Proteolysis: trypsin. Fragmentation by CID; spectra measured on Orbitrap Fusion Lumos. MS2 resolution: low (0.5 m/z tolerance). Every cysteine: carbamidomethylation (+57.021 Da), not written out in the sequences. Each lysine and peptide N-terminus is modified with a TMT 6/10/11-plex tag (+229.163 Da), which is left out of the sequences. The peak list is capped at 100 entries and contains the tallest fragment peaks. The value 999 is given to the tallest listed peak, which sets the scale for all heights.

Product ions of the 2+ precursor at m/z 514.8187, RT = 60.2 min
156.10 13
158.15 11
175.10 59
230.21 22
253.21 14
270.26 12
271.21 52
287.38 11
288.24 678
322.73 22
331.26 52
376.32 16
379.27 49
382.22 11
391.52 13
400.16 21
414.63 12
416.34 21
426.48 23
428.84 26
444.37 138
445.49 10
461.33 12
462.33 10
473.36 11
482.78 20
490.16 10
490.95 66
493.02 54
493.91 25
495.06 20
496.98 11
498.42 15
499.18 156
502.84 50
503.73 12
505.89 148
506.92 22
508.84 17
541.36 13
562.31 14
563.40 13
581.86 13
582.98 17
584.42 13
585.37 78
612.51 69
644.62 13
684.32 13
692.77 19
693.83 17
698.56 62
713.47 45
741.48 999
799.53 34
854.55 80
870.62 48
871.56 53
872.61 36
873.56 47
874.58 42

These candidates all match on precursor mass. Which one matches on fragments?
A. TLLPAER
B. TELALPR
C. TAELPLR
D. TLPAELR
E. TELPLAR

Candidate D. Ion types: b and y; matched: 6 for A, 5 for B, 8 for C, 10 for D and 4 for E.

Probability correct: 99%
Explained peaks: 175.10 -> y(1), 271.21 -> y(2)-NH3, 288.24 -> y(2), 331.26 -> b(1), 400.16 -> y(3)-NH3, 416.34 -> a(2), 444.37 -> b(2), 445.49 -> b(2) isotope, 505.89 -> precursor-H2O 2+, 585.37 -> y(5), 612.51 -> b(4), 698.56 -> y(6), 713.47 -> a(5), 741.48 -> b(5), 854.55 -> b(6)